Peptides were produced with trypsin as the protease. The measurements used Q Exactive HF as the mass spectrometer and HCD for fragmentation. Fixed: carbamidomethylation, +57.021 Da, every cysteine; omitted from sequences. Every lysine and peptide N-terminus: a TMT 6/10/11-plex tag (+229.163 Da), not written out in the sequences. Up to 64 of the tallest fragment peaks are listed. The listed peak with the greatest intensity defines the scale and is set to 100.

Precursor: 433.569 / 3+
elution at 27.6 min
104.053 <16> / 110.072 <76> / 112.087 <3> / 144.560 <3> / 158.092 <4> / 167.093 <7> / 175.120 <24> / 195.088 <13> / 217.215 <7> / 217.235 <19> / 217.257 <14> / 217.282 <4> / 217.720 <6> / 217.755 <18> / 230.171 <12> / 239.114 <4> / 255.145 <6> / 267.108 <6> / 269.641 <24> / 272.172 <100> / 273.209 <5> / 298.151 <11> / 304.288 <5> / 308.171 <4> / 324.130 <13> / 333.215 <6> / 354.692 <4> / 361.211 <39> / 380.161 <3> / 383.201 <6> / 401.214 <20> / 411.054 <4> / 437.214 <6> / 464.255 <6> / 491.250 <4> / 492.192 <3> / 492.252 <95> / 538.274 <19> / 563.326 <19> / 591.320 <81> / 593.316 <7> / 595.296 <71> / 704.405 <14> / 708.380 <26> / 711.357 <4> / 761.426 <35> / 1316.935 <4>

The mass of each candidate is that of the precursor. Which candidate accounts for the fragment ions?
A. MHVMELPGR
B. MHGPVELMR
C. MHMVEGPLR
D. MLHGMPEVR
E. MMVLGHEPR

E, namely MMVLGHEPR.

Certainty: near certain
Fragment annotation: {"M immonium": 104.05, "H immonium": 110.07, "R-NH3 immonium": 112.09, "y1-NH3": 158.09, "int(GH-CO)": 167.09, "y1": 175.12, "int(GH)": 195.09, "cleaved tag": 230.17, "int(HE-CO)": 239.11, "y2-NH3": 255.15, "int(HE)": 267.11, "y4²⁺": 269.64, "y2": 272.17, "y5²⁺": 298.15, "int(LGH)": 308.17, "int(GHE)": 324.13, "a1": 333.22, "y6²⁺": 354.69, "b1": 361.21, "y3-H2O": 383.20, "y3": 401.21, "int(LGHE)": 437.21, "a2": 464.26, "b2": 492.25, "y4": 538.27, "a3": 563.33, "b3": 591.32, "y5": 595.30, "b4": 704.41, "y6": 708.38, "b5": 761.43}